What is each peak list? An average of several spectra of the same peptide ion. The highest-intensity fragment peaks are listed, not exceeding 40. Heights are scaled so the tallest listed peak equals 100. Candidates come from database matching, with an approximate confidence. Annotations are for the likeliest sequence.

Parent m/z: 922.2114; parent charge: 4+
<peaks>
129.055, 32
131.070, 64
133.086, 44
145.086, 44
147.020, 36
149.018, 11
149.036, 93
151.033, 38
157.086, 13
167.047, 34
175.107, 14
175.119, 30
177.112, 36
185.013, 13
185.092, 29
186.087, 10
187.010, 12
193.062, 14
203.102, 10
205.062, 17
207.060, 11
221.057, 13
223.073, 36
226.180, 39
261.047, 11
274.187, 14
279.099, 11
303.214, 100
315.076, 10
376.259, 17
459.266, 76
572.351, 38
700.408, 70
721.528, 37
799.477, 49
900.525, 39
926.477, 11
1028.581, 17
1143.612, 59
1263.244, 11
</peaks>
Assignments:
175.119	y1
274.187	y2
459.266	y4
572.351	y5
700.408	y6
799.477	y7
900.525	y8
1028.581	y9
203.102	b2
185.092	b2-H2O
175.107	a2
Proposed sequence: TTVN[Deamidated]GGTVHFKGEVVNAAC[Carbamidomethyl]AVDAGSVDQTVQLGQVR (70%); alternatively TTVNGGTVHFKGEVVN[Deamidated]AAC[Carbamidomethyl]AVDAGSVDQTVQLGQVR (20%)
From protein: Type-1 fimbrial protein, A chain (fimA, P04128) | Organism: Escherichia coli

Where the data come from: The sample was prepared from Escherichia coli. Spectra were acquired by HCD fragmentation.